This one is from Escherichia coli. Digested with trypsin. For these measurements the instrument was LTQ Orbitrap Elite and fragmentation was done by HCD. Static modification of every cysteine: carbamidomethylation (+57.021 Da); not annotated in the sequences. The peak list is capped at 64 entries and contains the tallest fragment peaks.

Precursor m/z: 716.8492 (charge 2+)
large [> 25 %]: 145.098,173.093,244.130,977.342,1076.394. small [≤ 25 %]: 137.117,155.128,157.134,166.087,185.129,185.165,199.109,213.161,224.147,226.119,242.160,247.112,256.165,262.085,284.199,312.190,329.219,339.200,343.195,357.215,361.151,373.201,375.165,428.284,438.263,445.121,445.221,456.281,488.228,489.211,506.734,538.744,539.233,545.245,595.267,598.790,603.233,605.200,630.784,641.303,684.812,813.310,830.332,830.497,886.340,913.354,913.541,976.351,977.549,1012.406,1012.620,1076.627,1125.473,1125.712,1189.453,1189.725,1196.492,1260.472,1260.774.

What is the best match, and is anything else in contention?
TAALVM[Oxidation]NIDDMSK[Label:13C(6)15N(2)], very high

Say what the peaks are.
m/z 155.128: y1+
m/z 242.160: y2+
m/z 373.201: y3+
m/z 488.228: y4+
m/z 489.211: y8++
m/z 538.744: y9++
m/z 173.093: b2+
m/z 244.130: b3+
m/z 357.215: b4+
m/z 456.281: b5+
m/z 137.117: y1-H2O+
m/z 224.147: y2-H2O+
m/z 226.119: b3-H2O+
m/z 339.200: b4-H2O+
m/z 145.098: a2+
m/z 329.219: a4+
m/z 428.284: a5+
m/z 157.134: int AL-CO
m/z 185.129: int AL
m/z 185.165: int LV-CO
m/z 213.161: int LV
m/z 247.112: int VM[Oxidation]
m/z 256.165: int AAL
m/z 262.085: int M[Oxidation]N
m/z 284.199: int ALV
m/z 361.151: int VM[Oxidation]N
m/z 375.165: int M[Oxidation]NI

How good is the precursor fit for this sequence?
A theoretical m/z of 716.8487 puts the error at +0.7 ppm.

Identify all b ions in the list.
b2, b3, b4 and b5.

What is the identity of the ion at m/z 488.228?
m/z 488.228 = y4+; the last 4 residues (DMSK), charge 1+.